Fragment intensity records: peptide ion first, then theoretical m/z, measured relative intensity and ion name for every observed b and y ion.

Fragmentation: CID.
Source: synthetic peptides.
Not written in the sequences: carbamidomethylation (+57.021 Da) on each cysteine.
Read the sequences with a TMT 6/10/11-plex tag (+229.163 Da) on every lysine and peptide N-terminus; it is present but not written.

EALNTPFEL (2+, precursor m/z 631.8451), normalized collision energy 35
#1 261.1445|3 <y2>
#2 359.2128|3 <b1>
#3 430.2499|3 <b2>
#4 505.2657|58 <y4>
#5 543.3340|14 <b3>
#6 606.3134|9 <y5>
#7 657.3769|15 <b4>
#8 720.3563|5 <y6>
#9 758.4246|100 <b5>
#10 833.4404|1 <y7>
#11 904.4775|2 <y8>
#12 1002.5458|12 <b7>
#13 1131.5884|4 <b8>

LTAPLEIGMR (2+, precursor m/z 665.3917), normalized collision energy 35
#1 343.2543|29 <b1>
#2 363.1809|4 <y3>
#3 443.7444|4 <y8²⁺>
#4 444.3019|28 <b2>
#5 476.2650|76 <y4>
#6 515.3391|44 <b3>
#7 605.3076|4 <y5>
#8 612.3918|5 <b4>
#9 718.3916|3 <y6>
#10 725.4759|16 <b5>
#11 815.4444|57 <y7>
#12 854.5185|100 <b6>
#13 886.4815|31 <y8>
#14 967.6025|20 <b7>
#15 987.5292|82 <y9>
#16 1024.6240|18 <b8>
#17 1155.6646|13 <b9>

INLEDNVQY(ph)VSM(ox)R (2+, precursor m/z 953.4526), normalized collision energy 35
#1 343.2543|9 <b1>
#2 409.1864|6 <y3>
#3 457.2972|11 <b2>
#4 508.2548|4 <y4>
#5 570.3813|9 <b3>
#6 699.4238|27 <b4>
#7 751.2844|6 <y5>
#8 782.3291|1 <y12²⁺>
#9 814.4508|100 <b5>
#10 879.3430|7 <y6>
#11 928.4937|10 <b6>
#12 978.4114|4 <y7>
#13 1027.5621|16 <b7>
#14 1092.4543|54 <y8>
#15 1155.6207|14 <b8>
#16 1207.4813|14 <y9>
#17 1336.5239|3 <y10>
#18 1398.6504|9 <b9>
#19 1449.6080|4 <y11>
#20 1497.7188|17 <b10>
#21 1563.6509|10 <y12>
#22 1584.7509|1 <b11>
#23 1731.7863|2 <b12>

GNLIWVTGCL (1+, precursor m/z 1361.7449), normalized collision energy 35
#1 401.2346|7 <b2>
#2 514.3187|31 <b3>
#3 627.4027|82 <b4>
#4 735.3494|3 <y6>
#5 813.4821|94 <b5>
#6 912.5505|100 <b6>
#7 1013.5981|56 <b7>
#8 1070.6196|22 <b8>
#9 1230.6503|51 <b9>

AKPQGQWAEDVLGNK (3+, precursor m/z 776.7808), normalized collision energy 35
#1 301.2073|3 <b1>
#2 329.7362|3 <b2²⁺>
#3 330.7157|5 <y4²⁺>
#4 376.2757|13 <y1>
#5 442.2919|5 <b4²⁺>
#6 470.8026|3 <b5²⁺>
#7 490.3187|11 <y2>
#8 502.2847|3 <y7²⁺>
#9 534.8319|31 <b6²⁺>
#10 547.3401|60 <y3>
#11 627.8716|30 <b7²⁺>
#12 630.8429|2 <y9²⁺>
#13 658.4652|12 <b2>
#14 660.4242|49 <y4>
#15 663.3901|39 <b8²⁺>
#16 727.9114|38 <b9²⁺>
#17 759.4926|23 <y5>
#18 785.4249|100 <b10²⁺>
#19 787.4122|4 <y12²⁺>
#20 834.9591|89 <b11²⁺>
#21 835.9386|11 <y13²⁺>
#22 874.5195|15 <y6>
#23 883.5765|6 <b4>
#24 891.5012|70 <b12²⁺>
#25 920.0119|17 <b13²⁺>
#26 940.5980|2 <b5>
#27 977.0333|14 <b14²⁺>
#28 1003.5621|13 <y7>
#29 1014.5676|4 <y14²⁺>
#30 1068.6566|5 <b6>
#31 1074.5992|11 <y8>
#32 1254.7360|2 <b7>
#33 1260.6786|2 <y9>
#34 1445.7587|2 <y11>
#35 1670.8700|1 <y13>

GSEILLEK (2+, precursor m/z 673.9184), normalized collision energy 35
#1 287.1917|10 <b1>
#2 374.2237|16 <b2>
#3 376.2757|75 <y1>
#4 487.3102|8 <y6²⁺>
#5 503.2663|100 <b3>
#6 505.3183|60 <y2>
#7 616.3503|76 <b4>
#8 618.4024|77 <y3>
#9 729.4344|92 <b5>
#10 731.4865|84 <y4>
#11 842.5185|67 <b6>
#12 844.5705|67 <y5>
#13 971.5611|79 <b7>
#14 973.6131|15 <y6>
#15 1060.6451|15 <y7>

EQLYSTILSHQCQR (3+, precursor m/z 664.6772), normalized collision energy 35
#1 303.1775|4 <y2>
#2 359.2128|4 <b1>
#3 364.6665|22 <y5²⁺>
#4 408.1825|26 <y6²⁺>
#5 463.2082|32 <y3>
#6 464.7245|20 <y7²⁺>
#7 487.2714|14 <b2>
#8 521.2665|12 <y8²⁺>
#9 571.7904|14 <y9²⁺>
#10 591.2668|52 <y4>
#11 600.3555|56 <b3>
#12 615.3064|16 <y10²⁺>
#13 696.8381|2 <y11²⁺>
#14 701.3824|6 <b10²⁺>
#15 728.3257|46 <y5>
#16 753.3801|2 <y12²⁺>
#17 763.4188|24 <b4>
#18 765.4117|28 <b11²⁺>
#19 815.3577|100 <y6>
#20 817.4094|16 <y13²⁺>
#21 845.4270|8 <b12²⁺>
#22 850.4508|12 <b5>
#23 909.4563|24 <b13²⁺>
#24 928.4418|60 <y7>
#25 951.4985|36 <b6>
#26 1041.5259|8 <y8>
#27 1064.5825|22 <b7>
#28 1142.5735|4 <y9>
#29 1177.6666|16 <b8>
#30 1229.6056|4 <y10>
#31 1264.6986|8 <b9>

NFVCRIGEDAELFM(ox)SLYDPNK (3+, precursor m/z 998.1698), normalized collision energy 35
#1 344.2131|2 <b1>
#2 376.2757|20 <y1>
#3 433.2345|2 <y5²⁺>
#4 489.7765|2 <y6²⁺>
#5 490.3187|4 <y2>
#6 491.2816|2 <b2>
#7 510.2865|1 <b6²⁺>
#8 587.3714|81 <y3>
#9 590.3500|4 <b3>
#10 603.3185|5 <b8²⁺>
#11 606.8102|1 <y8²⁺>
#12 660.8320|35 <b9²⁺>
#13 680.3444|1 <y9²⁺>
#14 696.3506|3 <b10²⁺>
#15 702.3984|10 <y4>
#16 750.3806|1 <b4>
#17 760.8719|13 <b11²⁺>
#18 801.4078|2 <y11²⁺>
#19 817.4139|14 <b12²⁺>
#20 836.9263|3 <y12²⁺>
#21 865.4617|17 <y5>
#22 890.9481|9 <b13²⁺>
#23 894.4398|3 <y13²⁺>
#24 906.4818|4 <b5>
#25 958.9611|6 <y14²⁺>
#26 964.4658|18 <b14²⁺>
#27 978.5458|10 <y6>
#28 987.4718|2 <y15²⁺>
#29 1007.9818|2 <b15²⁺>
#30 1044.0139|1 <y16²⁺>
#31 1064.5239|13 <b16²⁺>
#32 1065.5778|10 <y7>
#33 1122.0645|2 <y17²⁺>
#34 1146.0555|11 <b17²⁺>
#35 1202.0797|11 <y18²⁺>
#36 1203.5690|100 <b18²⁺>
#37 1205.6299|4 <b8>
#38 1212.6132|4 <y8>
#39 1251.6139|2 <y19²⁺>
#40 1252.0953|2 <b19²⁺>
#41 1309.1168|8 <b20²⁺>
#42 1320.6567|6 <b9>
#43 1325.1482|6 <y20²⁺>
#44 1359.6816|3 <y9>
#45 1391.6938|3 <b10>
#46 1520.7365|3 <b11>
#47 1633.8206|3 <b12>
#48 1672.8453|3 <y12>
#49 1780.8889|2 <b13>